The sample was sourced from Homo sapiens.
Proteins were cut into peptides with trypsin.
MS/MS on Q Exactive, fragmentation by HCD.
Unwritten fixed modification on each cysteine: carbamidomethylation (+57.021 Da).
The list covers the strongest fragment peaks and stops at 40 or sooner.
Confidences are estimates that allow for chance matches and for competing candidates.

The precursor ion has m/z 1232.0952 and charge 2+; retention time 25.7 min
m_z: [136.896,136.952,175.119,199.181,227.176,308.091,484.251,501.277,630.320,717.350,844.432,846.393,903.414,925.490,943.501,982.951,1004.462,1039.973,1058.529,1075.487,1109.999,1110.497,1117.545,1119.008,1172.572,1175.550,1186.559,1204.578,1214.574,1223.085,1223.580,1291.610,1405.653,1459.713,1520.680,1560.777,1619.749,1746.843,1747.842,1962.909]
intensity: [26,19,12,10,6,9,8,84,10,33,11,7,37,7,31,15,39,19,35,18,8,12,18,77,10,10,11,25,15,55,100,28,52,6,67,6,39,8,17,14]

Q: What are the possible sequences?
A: IISANGCKVDNSSLTGESEPQTR
Estimated probability: 99%
Lower-ranked matches: none found

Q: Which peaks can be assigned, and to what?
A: prec-17^2 = 1223.580, y4 = 501.277, y21^2 = 1119.008, y14 = 1520.680, prec-18^2 = 1223.085, y13 = 1405.653, y15 = 1619.749, y9 = 1004.462, y8 = 903.414, b10 = 1058.529, y6 = 717.350, b9 = 943.501, y12 = 1291.610, y11 = 1204.578, y19^2 = 1039.973, y10 = 1117.545, y20^2 = 1075.487, y16 = 1747.842, y18^2 = 982.951, b19 = 1962.909, y21-17^2 = 1110.497, y1 = 175.119, b8 = 844.432, y11-18 = 1186.559, b11 = 1172.572, y5 = 630.320, y22^2 = 1175.550, a2 = 199.181, y21-18^2 = 1109.999, y4-17 = 484.251, b17 = 1746.843, y7 = 846.393, b9-18 = 925.490, b15 = 1560.777, b14 = 1459.713, b2 = 227.176

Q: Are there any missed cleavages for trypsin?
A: 1, after K8.

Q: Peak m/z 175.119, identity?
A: m/z 175.119 is identified as y1, representing the last residue (R), charge 1+.

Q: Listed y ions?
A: y1, y4, y5, y6, y7, y8, y9, y10, y11, y12, y13, y14, y15, y16, y18, y19, y20, y21 and y22.

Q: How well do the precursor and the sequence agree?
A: Error in ppm: +2.1 (calculated m/z 1232.0926).